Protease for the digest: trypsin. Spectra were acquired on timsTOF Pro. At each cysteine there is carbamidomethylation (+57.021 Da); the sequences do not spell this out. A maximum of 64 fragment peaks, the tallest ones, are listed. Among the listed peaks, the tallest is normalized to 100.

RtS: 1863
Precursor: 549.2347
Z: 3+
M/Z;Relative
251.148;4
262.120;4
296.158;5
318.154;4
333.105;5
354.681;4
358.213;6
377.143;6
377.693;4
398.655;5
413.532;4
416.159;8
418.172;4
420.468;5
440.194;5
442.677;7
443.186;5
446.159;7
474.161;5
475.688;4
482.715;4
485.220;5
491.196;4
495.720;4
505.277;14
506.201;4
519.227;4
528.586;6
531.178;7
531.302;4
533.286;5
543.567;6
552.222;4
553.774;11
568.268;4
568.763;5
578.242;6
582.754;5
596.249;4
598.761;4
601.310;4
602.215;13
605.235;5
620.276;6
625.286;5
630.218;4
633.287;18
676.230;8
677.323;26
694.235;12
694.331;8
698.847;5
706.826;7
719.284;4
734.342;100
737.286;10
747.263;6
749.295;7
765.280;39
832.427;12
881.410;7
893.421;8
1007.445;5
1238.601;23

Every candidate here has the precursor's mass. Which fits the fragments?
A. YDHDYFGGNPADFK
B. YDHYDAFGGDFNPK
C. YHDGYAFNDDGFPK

Option B: YDHYDAFGGDFNPK. Matched b and y ions stand at 3 for A, 8 for B and 1 for C.

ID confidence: very high, 99%
Matched peaks:
262.120,int(FN)
358.213,y3
377.143,int(DFN)
416.159,b3
505.277,y4
531.178,int(DHYD)
543.567,precursor-NH3+++
676.230,b5-H2O
677.323,y6
694.235,b5
734.342,y7
737.286,a6
747.263,b6-H2O
765.280,b6
881.410,y8